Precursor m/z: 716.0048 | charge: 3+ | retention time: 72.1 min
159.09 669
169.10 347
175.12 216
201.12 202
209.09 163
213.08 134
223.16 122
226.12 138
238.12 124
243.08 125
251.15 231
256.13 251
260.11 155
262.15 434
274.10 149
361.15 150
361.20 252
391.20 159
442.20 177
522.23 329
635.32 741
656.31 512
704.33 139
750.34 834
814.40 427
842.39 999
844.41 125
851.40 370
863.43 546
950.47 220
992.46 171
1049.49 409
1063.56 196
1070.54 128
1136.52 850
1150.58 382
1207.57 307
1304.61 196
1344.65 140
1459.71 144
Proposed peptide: HLQYGGWPASGEIDIMESR
Reliability: 0.99
Modifications: none
Monoisotopic mass: 2144.9949 Da
Precursor mass error: -1.1 ppm
Explained intensity: 76%
Bond coverage: 14 of 18
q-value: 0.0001
Protein's organism: Dreissena polymorpha
Labelled peaks:
842.39: b7
1136.52: y10
750.34: y6
635.32: y5
159.09: immonium W
863.43: y7
656.31: b6
262.15: y2
814.40: a7
1049.49: y9
169.10: int. PA
522.23: y4
1207.57: y11
361.20: b3-H2O
256.13: int. PAS
251.15: b2
175.12: y1
1304.61: y12
442.20: int. PASGE
992.46: y8
391.20: y3
274.10: int. SGE
238.12: int. PAS-H2O
223.16: a2

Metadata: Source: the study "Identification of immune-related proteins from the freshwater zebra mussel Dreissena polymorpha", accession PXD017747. Source species: Dreissena polymorpha. Digestion of the proteins employed trypsin. The experiment used Q Exactive HF as its mass spectrometer.